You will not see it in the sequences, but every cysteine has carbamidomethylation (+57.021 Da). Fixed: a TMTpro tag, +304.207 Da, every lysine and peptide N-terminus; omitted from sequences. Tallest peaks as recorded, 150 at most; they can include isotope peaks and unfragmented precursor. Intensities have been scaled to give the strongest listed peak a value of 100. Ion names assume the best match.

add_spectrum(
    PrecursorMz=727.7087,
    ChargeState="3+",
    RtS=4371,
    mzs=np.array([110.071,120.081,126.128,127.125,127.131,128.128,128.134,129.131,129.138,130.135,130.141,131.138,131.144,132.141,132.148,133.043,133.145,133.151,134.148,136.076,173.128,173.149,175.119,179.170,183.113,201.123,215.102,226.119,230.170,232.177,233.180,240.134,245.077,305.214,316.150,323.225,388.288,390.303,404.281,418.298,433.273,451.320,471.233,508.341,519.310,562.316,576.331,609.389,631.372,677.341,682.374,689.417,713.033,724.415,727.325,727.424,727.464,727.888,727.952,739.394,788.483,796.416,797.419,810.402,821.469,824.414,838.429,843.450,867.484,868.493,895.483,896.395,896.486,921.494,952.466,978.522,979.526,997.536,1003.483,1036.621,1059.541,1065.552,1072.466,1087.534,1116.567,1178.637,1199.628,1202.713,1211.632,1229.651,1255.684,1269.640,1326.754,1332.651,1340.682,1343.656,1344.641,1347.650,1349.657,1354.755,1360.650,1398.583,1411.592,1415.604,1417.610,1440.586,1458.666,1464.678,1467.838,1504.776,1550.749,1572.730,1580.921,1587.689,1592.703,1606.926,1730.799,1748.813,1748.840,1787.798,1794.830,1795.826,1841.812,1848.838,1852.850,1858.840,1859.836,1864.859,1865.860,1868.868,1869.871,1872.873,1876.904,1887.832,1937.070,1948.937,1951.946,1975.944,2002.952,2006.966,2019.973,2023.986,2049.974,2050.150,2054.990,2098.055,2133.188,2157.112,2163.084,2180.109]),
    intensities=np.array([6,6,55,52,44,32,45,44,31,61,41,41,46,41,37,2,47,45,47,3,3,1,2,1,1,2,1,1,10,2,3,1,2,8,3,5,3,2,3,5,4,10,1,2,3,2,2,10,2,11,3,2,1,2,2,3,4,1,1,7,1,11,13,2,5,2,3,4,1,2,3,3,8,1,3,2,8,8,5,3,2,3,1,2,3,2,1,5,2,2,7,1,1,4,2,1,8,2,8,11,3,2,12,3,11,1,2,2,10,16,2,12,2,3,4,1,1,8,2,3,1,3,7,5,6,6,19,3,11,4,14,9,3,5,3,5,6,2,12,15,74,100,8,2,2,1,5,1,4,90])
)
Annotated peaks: 451.320: y1, 609.389: y3, 843.450: y5, 1003.483: y6, 1116.567: y7, 1229.651: y8, 1504.776: y10, 810.402: y11++, 1748.840: y12, 433.273: b1, 562.316: b2, 677.341: b3, 824.414: b4, 952.466: b5, 1065.552: b6, 1178.637: b7, 1572.730: b10, 1730.799: b12, 1211.632: y8-H2O, 1340.682: y9-NH3, 796.416: a4, 120.081: F immonium, 133.043: C(cam) immonium, 305.214: cleaved tag, 126.128: reporter, 127.125: reporter, 127.131: reporter, 128.128: reporter, 128.134: reporter, 129.131: reporter, 129.138: reporter, 130.135: reporter, 130.141: reporter, 131.138: reporter, 131.144: reporter, 132.141: reporter, 132.148: reporter, 133.145: reporter, 133.151: reporter, 134.148: reporter
Call: QEDFQLLCPDGTK with a sodium ion in place of a proton (+21.982 Da) (unlocalised) 40% or anything else 60%

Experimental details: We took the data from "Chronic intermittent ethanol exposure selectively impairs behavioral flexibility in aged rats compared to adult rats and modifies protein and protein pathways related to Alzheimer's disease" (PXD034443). The analysed material came from Rattus norvegicus. Sample conditions: material: hippocampus; time: young adult (8 weeks old at start); tmt mix: ethanol gavage and water gavage rats; fraction: 21. Protease: trypsin. MS used: Q Exactive HF.